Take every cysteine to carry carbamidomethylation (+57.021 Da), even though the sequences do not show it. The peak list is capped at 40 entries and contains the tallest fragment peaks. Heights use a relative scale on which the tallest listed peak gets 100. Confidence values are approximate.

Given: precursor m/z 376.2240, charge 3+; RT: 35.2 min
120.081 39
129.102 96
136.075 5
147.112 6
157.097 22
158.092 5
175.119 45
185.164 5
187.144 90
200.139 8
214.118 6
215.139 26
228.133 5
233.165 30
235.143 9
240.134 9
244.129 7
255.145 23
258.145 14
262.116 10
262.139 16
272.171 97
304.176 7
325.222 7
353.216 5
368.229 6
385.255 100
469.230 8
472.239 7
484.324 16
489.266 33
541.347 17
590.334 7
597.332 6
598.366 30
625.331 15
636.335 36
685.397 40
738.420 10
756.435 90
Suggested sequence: GVTIASGGVLPR
Probability correct: 0.99
Modified residues: none; Calculated monoisotopic mass: 1125.6506 Da; Intensity explained: 75%; Source protein: Core histone macro-H2A.2 (MACROH2A2, Q9P0M6); Location: 97-108; Species: Homo sapiens; Neutral mass: 1125.650 Da; Residues whose order the peaks leave open: G1-V2
Peak annotations: a2 at 129.10, b2 at 157.10, y1-17 at 158.09, y1 at 175.12, int TI-28 at 187.14, int GGV at 214.12, int TI at 215.14, b3-18 at 240.13, y2-17 at 255.15, b3 at 258.15, y2 at 272.17, b4-18 at 353.22, y3-17 at 368.23, y3 at 385.26, y4 at 484.32, y5 at 541.35, y6 at 598.37, b8-18 at 625.33, y7 at 685.40, y8-18 at 738.42, y8 at 756.44

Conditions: The sample analysed here came from Homo sapiens. Cleaved with trypsin. Fragmentation was done with HCD.